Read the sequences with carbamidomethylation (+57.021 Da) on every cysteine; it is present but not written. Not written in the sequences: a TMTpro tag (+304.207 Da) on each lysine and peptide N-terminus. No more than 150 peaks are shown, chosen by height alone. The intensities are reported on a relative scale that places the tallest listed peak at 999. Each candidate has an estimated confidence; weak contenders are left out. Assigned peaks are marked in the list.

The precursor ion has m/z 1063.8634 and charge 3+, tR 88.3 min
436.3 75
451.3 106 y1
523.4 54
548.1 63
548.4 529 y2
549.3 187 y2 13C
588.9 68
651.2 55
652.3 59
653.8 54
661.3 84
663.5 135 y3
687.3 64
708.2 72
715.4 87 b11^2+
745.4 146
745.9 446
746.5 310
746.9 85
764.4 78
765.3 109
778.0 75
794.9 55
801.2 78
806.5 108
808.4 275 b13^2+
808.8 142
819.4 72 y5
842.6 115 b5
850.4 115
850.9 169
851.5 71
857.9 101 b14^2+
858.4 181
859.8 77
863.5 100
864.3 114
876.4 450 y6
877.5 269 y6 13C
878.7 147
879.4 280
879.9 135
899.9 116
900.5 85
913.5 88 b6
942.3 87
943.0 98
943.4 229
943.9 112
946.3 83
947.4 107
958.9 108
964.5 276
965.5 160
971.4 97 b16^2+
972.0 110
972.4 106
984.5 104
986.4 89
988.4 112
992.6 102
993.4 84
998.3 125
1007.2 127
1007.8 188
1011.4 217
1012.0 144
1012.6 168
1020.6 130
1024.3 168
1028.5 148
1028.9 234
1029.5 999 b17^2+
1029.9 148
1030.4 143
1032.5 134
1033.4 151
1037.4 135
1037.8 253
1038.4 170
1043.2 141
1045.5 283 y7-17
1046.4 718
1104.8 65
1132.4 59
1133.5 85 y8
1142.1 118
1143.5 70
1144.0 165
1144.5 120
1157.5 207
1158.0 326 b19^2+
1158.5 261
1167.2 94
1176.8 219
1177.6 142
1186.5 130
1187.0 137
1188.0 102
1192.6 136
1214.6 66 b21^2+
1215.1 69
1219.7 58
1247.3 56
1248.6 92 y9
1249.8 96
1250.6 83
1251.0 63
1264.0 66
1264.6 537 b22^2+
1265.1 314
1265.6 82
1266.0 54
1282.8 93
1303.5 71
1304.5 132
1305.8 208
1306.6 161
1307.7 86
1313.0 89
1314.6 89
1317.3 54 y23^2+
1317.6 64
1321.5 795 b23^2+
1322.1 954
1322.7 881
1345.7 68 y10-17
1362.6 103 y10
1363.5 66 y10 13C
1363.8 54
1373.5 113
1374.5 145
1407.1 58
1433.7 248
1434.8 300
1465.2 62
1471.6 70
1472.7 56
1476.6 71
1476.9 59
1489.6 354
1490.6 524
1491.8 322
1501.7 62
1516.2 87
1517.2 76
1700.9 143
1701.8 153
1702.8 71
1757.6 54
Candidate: HDVGEAVCEAGADVLNDAWGGVDPK (99%)
Mass error: -0.3 ppm
Bond coverage: 15 of 24
Measured neutral mass: 3188.568 Da
Residues the ladder does not order: H1-D2, V3-E5, V7-G11, A12-D13, A18-W19

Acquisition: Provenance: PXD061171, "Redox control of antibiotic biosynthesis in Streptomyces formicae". Organism: Streptomyces formicae. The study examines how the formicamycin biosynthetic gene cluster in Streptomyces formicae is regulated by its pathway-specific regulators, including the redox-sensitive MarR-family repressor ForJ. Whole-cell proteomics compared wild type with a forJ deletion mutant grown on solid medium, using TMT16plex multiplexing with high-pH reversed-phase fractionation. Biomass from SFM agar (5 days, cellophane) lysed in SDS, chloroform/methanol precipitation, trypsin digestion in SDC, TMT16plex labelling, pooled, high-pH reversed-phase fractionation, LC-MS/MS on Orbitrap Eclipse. Recorded for this sample: material: whole-cell biomass; medium: SFM agar; time: 5 days growth. The proteins underwent trypsin digestion. Spectra were recorded on Orbitrap Eclipse using CID fragmentation. MS2 resolution: low (0.5 m/z tolerance).